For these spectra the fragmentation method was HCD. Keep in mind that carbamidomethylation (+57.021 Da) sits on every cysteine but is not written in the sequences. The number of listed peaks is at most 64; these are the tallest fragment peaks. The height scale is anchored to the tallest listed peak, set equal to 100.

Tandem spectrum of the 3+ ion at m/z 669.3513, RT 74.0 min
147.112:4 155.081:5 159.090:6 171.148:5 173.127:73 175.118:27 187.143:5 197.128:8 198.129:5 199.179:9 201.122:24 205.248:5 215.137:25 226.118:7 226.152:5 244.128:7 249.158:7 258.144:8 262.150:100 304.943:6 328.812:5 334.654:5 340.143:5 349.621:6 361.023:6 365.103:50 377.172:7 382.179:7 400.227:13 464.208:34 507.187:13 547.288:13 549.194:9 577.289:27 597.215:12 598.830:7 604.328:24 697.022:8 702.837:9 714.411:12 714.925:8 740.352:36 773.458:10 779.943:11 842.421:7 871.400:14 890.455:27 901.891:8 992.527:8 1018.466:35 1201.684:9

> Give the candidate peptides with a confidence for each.
LKSLGFDKVFMYLSDSR
Est. probability: 0.99

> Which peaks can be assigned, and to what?
175.118 y1; 258.144 internal SLG; 262.150 y2; 377.172 y3; 464.208 y4; 577.289 y5; 740.352 y6; 871.400 y7; 1018.466 y8